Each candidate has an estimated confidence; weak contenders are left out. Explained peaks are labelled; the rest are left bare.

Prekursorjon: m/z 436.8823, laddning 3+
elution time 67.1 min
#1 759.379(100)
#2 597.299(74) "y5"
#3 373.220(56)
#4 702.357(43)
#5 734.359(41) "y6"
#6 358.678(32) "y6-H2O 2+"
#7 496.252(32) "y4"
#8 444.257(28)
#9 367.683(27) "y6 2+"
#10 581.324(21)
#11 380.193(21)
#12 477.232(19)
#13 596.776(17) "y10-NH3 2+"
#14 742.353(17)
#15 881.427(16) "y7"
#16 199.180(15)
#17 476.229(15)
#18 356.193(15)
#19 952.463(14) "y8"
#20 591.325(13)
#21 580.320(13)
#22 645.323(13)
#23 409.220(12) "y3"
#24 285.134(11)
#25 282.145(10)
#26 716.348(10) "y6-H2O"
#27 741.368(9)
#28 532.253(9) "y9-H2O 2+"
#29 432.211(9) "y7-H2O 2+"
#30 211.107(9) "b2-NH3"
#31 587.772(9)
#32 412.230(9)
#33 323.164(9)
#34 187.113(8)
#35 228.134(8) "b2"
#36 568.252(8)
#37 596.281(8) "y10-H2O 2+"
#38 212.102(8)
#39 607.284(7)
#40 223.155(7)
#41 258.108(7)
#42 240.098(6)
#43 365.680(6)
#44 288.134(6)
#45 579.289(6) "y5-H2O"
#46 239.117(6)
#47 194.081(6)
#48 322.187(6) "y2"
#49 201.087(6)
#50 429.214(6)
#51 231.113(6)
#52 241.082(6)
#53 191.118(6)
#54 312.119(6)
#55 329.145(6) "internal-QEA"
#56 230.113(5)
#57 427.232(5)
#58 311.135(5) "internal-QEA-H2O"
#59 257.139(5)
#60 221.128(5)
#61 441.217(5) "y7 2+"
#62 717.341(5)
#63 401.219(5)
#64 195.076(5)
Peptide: VQEAFHTSSFR
ID confidence: firm
Modified residues: none | Elemental formula: C58H85N17O18 | Monoisotopic mass: 1307.6258 Da | Intensity explained: 37% | Backbone bonds with an ion: 8 of 10 | From protein: Glycerol-3-phosphate dehydrogenase [NAD(P)+] (gpsA, Q8KG76) | Location: 164-174 | Taxon: Chlorobaculum tepidum | Residues whose order the peaks leave open: V1-Q2, F10-R11

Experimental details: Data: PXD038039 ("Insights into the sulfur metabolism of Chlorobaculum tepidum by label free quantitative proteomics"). In terms of species, the sample is from Chlorobaculum tepidum TLS. Sample conditions: material: whole cell lysate; time: 40 hours post incubation. Cleaved with trypsin. Fragmentation technique: HCD.